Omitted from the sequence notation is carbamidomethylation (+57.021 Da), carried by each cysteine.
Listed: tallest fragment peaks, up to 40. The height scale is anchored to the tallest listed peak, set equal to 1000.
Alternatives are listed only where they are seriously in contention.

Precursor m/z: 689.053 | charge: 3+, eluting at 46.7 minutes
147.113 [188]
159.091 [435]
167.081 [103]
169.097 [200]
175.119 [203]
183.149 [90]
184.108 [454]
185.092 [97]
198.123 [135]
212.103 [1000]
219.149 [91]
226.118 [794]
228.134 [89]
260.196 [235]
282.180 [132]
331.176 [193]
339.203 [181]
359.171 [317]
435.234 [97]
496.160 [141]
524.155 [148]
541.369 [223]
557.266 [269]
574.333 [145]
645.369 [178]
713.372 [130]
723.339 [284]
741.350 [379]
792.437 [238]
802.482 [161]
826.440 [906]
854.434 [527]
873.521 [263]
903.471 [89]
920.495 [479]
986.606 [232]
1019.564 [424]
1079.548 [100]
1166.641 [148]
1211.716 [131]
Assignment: REEAAPSIPQLAFNPALLK [0.99]
Elemental formula: C94H153N25O27
Calculated mass: 2064.1368 Da
Matched intensity: 43%
Bonds covered: 9 of 18
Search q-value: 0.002
Precursor neutral mass: 2064.137 Da
Peaks accounted for:
y1+ 147.113
y2+ 260.196
int. PAL 282.180
int. IPQ 339.203
int. FNP 359.171
y5+ 541.369
b5+ 557.266
b7-H2O+ 723.339
b7+ 741.350
y7+ 802.482
a8+ 826.440
b8+ 854.434
y8+ 873.521
b17++ 903.471
y9+ 986.606
b10+ 1079.548
y11+ 1211.716

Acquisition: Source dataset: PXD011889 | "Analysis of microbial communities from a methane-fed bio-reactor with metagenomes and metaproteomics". Microbial communities from a methane-fed bioreactor using selenate as the electron acceptor were studied to link community members to methane oxidation and selenate reduction. Metagenomes from biological replicates served as the protein database for metaproteomic detection of expressed proteins. Recorded for this sample: organism: bioreactor microbial community (Methylocystis, Pseudoxanthomonas, Meiothermus); treatment: methane with selenate as electron acceptor. Digested with trypsin. Mass spectrometer: Q Exactive Plus. Fragmentation method: HCD.